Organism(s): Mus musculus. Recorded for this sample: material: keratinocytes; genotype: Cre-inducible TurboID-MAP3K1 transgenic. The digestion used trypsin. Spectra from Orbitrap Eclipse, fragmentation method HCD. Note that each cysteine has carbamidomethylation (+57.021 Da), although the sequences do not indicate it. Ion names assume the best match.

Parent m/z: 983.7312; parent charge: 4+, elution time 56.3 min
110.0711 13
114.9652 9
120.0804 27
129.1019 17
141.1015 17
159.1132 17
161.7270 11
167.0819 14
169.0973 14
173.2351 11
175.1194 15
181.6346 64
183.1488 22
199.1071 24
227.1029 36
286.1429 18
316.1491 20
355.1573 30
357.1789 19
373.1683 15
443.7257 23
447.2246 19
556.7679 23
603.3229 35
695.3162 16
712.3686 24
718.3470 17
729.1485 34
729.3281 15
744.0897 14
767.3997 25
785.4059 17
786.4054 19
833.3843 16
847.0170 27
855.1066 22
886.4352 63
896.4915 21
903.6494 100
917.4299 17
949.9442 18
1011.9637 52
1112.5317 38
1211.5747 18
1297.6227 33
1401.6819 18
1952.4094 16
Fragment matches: 175.12 (y1), 603.32 (y7), 718.35 (y8), 886.44 (y10), 443.73 (y10 2+), 1112.53 (y12), 556.77 (y12 2+), 1011.96 (y21 2+), 316.15 (b3), 785.41 (b7), 169.10 (b2-H2O), 767.40 (b7-H2O), 159.11 (a2), 357.18 (internal-LDQ), 712.37 (internal-PEQPLF), 120.08 (imm. F)
Leading candidate: SVELDQLPEQPLFLAAASPPCPSTSPSPEPADAAAGASR (prob. 60%)
Neutral mass: 3930.896 Da